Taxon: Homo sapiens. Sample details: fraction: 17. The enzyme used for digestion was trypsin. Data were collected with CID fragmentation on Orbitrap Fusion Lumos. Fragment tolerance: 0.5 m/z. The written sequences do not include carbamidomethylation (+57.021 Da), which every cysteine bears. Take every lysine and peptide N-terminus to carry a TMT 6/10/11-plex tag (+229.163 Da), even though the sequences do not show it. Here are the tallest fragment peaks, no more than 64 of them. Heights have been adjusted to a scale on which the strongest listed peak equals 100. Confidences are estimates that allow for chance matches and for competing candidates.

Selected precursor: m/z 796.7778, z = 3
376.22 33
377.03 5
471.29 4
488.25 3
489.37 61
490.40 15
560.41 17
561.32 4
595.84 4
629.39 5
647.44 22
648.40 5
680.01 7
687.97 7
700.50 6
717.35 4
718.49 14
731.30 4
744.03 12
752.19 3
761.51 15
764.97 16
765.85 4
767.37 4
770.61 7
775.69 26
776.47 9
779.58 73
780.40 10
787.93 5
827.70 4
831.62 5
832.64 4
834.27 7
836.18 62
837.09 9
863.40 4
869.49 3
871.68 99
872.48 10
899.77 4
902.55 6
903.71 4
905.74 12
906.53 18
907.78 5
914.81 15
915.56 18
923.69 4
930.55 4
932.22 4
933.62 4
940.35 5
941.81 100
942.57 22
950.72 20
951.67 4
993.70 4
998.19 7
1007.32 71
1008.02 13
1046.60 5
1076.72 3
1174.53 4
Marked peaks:
y1: 376.22
y2: 489.37
y3: 560.41
y4: 647.44
y5: 718.49
y6: 831.62
y7: 902.55
b10²⁺: 680.01
b11²⁺: 744.03
b12²⁺: 779.58
b13²⁺: 836.18
b14²⁺: 871.68
b15²⁺: 914.81
b16²⁺: 950.72
b17²⁺: 1007.32
y4-H2O: 629.39
y5-H2O: 700.50
b16-H2O²⁺ or y16-NH3²⁺: 941.81
y1 13C: 377.03
y2 13C: 490.40
y3 13C: 561.32
y4 13C: 648.40
y7 13C: 903.71
Top hit: IM(ox)ETDPLQQGQALASALK, confident, 99%
Theoretical neutral mass: 2387.3136 Da | Matched intensity: 68% | Cleavages seen: 8 of 17 | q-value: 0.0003